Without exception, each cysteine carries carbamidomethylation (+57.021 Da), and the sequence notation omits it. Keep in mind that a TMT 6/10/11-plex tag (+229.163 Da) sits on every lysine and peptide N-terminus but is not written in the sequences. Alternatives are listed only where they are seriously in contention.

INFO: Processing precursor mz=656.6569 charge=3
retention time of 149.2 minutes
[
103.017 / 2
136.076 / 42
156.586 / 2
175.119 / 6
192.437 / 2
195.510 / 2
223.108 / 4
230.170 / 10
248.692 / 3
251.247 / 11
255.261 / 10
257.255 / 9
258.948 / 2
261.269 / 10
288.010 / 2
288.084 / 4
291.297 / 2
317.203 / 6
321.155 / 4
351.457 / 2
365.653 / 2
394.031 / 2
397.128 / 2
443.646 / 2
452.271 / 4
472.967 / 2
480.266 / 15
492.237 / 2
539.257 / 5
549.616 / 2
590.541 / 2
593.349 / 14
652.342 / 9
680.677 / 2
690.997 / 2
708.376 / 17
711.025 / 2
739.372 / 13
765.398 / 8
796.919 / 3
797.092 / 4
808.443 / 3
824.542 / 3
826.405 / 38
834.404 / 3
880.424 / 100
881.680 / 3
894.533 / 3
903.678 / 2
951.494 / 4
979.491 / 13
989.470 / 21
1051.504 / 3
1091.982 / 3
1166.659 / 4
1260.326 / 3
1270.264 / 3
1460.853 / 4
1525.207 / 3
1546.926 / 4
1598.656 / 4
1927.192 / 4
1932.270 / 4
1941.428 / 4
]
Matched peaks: 175.119 y1 | 539.257 y4 | 652.342 y5 | 739.372 y6 | 826.405 y7 | 989.470 y8 | 317.203 b1 | 480.266 b2 | 593.349 b3 | 708.376 b4 | 765.398 b5 | 880.424 b6 | 979.491 b7 | 321.155 y2-NH3 | 452.271 a2 | 951.494 a7 | 288.084 internal-DGD | 136.076 Imm-Y | 230.170 intact tag
Leading candidate: SYLDGDVYSSLNSYR [firm, 99%]
Calculated monoisotopic mass: 1966.9475 Da; Explained intensity: 68%; Backbone bonds with an ion: 12 of 14; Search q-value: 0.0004; Protein match: Mitochondria-eating protein (MGAL_10B062351, A0A8B6E8G2); Organism: Mytilus galloprovincialis

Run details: Material from Mytilus galloprovincialis was analysed. Conditions of this sample: run type: fraction series; material: gills; mixed conditions: control, solvent control (acetone) and TDCPP 10 µg/L at 7 and 28 days; extract: high pH reversed-phase peptide fraction; fraction: fraction 3. The peptides come from proteins digested with trypsin. The peptides were measured on LTQ Orbitrap Elite.